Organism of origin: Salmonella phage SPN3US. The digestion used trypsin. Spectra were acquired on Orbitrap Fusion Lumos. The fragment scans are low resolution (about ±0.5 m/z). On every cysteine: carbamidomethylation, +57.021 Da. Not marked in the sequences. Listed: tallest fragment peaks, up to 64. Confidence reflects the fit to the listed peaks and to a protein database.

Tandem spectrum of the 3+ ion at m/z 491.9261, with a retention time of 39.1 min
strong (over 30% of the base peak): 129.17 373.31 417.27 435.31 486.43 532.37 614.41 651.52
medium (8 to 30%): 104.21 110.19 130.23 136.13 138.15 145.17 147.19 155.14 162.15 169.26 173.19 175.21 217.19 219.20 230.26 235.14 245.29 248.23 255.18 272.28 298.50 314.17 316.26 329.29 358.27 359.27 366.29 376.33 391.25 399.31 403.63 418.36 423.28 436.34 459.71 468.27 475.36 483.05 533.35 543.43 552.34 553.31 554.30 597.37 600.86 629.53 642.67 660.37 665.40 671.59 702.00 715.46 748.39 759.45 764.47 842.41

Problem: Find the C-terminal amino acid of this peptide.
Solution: Arginine, symbol R.

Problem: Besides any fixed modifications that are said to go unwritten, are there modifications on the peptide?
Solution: Negative.

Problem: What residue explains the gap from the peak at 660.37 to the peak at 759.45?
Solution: The spacing of 99.08 matches valine (V), whose residue mass is 99.07.

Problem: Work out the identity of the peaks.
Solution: {"145.17": "a2", "155.14": "b2-H2O", "173.19": "b2", "175.21": "y1", "255.18": "y2-NH3", "272.28": "y2", "358.27": "y6²⁺", "373.31": "y3", "486.43": "y4", "543.43": "y9²⁺", "597.37": "y5-NH3", "600.86": "y10²⁺", "614.41": "y5", "651.52": "y11²⁺", "660.37": "b6", "702.00": "y12²⁺", "715.46": "y6", "759.45": "b7"}

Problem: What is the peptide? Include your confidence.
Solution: ATTDRDVTQLTPR (99%)

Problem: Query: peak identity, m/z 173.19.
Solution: mz=173.19; ion=b2; description=the first 2 residues (AT), charge 1+